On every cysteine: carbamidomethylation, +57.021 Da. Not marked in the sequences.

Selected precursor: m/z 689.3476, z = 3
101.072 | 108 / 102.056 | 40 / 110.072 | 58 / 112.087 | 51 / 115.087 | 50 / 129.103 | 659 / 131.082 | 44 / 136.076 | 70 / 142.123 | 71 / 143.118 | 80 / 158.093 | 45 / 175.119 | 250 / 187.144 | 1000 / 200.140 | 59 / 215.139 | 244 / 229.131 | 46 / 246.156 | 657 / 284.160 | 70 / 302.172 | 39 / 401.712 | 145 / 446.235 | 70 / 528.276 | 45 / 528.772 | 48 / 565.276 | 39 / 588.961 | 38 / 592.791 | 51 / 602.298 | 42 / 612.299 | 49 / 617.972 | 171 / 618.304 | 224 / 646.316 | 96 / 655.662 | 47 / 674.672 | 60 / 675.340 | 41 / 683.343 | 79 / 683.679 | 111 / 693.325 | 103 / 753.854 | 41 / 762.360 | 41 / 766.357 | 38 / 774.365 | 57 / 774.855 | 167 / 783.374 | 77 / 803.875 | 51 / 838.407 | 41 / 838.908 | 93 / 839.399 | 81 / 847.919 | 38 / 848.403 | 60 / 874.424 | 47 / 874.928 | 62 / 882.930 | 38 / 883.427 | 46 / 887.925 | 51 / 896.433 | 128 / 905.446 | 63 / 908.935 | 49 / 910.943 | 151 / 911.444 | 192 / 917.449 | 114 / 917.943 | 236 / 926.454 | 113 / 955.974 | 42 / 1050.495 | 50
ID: TISAKYAEERDRAEAEAR
Certainty: very high
Mods: none
Molecular formula: C85H140N28O32
Calculated mass: 2065.0188 Da
Mass error: +1.0 ppm
Matched intensity: 71%
Cleavages seen: 10 of 17
Organism: Homo sapiens
Measured neutral mass: 2065.021 Da
Residues whose order the peaks leave open: A4-K5, Y6-R10, A13-E14, A15-E16
Peak identities:
175.119 → y1
246.156 → y2
446.235 → y4
646.316 → y6
401.712 → y7++
917.449 → y8
783.374 → y13++
882.930 → y15++
588.961 → y15+++
926.454 → y16++
617.972 → y16+++
655.662 → y17+++
215.139 → b2
302.172 → b3
910.943 → b16++
158.093 → y1-NH3
229.131 → y2-NH3
528.276 → y9-H2O++
592.791 → y10-H2O++
693.325 → y12-NH3++
774.365 → y13-H2O++
774.855 → y13-NH3++
838.407 → y14-H2O++
838.908 → y14-NH3++
874.424 → y15-NH3++
917.943 → y16-NH3++
284.160 → b3-H2O
187.144 → a2
683.343 → precursor-H2O+++
683.679 → precursor-NH3+++
200.140 → internal-AK
102.056 → imm(E)
112.087 → imm(R-NH3)
136.076 → imm(Y)
618.304 → y16+++ 13C
874.928 → y15-NH3++ 13C
883.427 → y15++ 13C
911.444 → b16++ 13C

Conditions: Sample: Homo sapiens. The sample: material: peripheral blood mononuclear cells; treatment: inflammatory stimulation; extract: cytoplasmic protein fraction; method: Q Exactive, shotgun LC-MS/MS. The peptides result from digestion with trypsin. Fragmentation mode: HCD.